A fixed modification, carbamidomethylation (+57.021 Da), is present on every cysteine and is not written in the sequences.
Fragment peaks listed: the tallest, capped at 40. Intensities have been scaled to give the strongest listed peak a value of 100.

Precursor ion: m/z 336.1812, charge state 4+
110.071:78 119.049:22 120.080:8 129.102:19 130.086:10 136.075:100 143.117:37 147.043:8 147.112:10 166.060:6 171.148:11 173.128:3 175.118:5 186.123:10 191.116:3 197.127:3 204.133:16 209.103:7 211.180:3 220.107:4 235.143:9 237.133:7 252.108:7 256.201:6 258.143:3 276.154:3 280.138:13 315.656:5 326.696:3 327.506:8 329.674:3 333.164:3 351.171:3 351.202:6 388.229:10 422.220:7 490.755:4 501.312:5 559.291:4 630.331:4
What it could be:
  YVVHNVAHAFGK, 0.99
PTMs: none | Molecular formula: C63H92N18O15 | Monoisotopic mass: 1340.6990 Da | Precursor mass error: -2.4 ppm | Bonds covered: 7 of 11 | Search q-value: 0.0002 | Residues whose order the peaks leave open: Y1-V3, N5-V6, H8-A9
Peak labels:
110.071 78 immonium H
119.049 22 ?
120.080 8 immonium F
129.102 19 y1-H2O
130.086 10 y1-NH3
136.075 100 immonium Y
143.117 37 ?
147.043 8 ?
147.112 10 y1
166.060 6 ?
171.148 11 ?
173.128 3 ?
175.118 5 ?
186.123 10 y2-H2O
191.116 3 ?
197.127 3 ?
204.133 16 y2
209.103 7 internal AH
211.180 3 ?
220.107 4 ?
235.143 9 a2
237.133 7 internal VH
252.108 7 internal HN
256.201 6 ?
258.143 3 ?
276.154 3 ?
280.138 13 internal AHA
315.656 5 ?
326.696 3 ?
327.506 8 y9+++
329.674 3 ?
333.164 3 ?
351.171 3 ?
351.202 6 y3
388.229 10 ?
422.220 7 y8++
490.755 4 y9++
501.312 5 ?
559.291 4 y5
630.331 4 y6

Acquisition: Cleaved with trypsin. Acquisition: HCD on Q Exactive HF.